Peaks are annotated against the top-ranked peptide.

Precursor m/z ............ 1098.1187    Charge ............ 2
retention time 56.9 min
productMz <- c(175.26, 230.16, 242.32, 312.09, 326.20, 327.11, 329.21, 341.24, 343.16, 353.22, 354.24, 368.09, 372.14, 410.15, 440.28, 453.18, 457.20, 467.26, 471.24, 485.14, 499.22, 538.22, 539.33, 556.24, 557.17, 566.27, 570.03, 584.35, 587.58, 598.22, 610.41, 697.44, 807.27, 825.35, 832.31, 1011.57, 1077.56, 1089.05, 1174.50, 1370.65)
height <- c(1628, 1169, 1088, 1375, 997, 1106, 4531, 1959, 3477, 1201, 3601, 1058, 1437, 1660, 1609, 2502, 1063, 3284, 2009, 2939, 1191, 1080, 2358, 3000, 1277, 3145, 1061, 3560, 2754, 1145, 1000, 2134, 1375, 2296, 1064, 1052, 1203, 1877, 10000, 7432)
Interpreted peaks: y1 +R 175.26, y3 +PA 343.16, y5 +GV 499.22, y6 +A 570.03, y11 1077.56, y11++ 539.33, y12 +P 1174.50, y14 +PV 1370.65, b3 +IGA 242.32, b6 +GSV 485.14, b7 +V 584.35, b8 +L 697.44, b9 +Q 825.35, y3-NH3 326.20, b5-H2O 368.09, b6-H2O 467.26, b7-H2O 566.27, b9-H2O 807.27, a6 457.20, a7 556.24, parent-H2O++ 1089.05
Putative peptide: IGAGSVVLQPVPPHTTAAGVPAR
Confidence: 0.99
Could also be: none
PTMs: none; Formula: C98H163N29O28; Theoretical neutral mass: 2194.2222 Da; Precursor mass error: +0.3 ppm; Share of listed intensity explained: 63%; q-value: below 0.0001; Measured neutral mass: 2194.223 Da; Residues the ladder does not order: I1-A3, G4-V6, P10-V11, P13-A17, G19-V20, P21-A22

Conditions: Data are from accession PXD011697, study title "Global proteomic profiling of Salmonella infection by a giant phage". Derived from Salmonella phage SPN3US. Conditions of this sample: material: cells; medium: M9CA medium with glucose. Proteins were subjected to digestion with trypsin. Instrument used: Orbitrap Fusion Lumos. Fragment masses are of low resolution, good to about 0.5 m/z.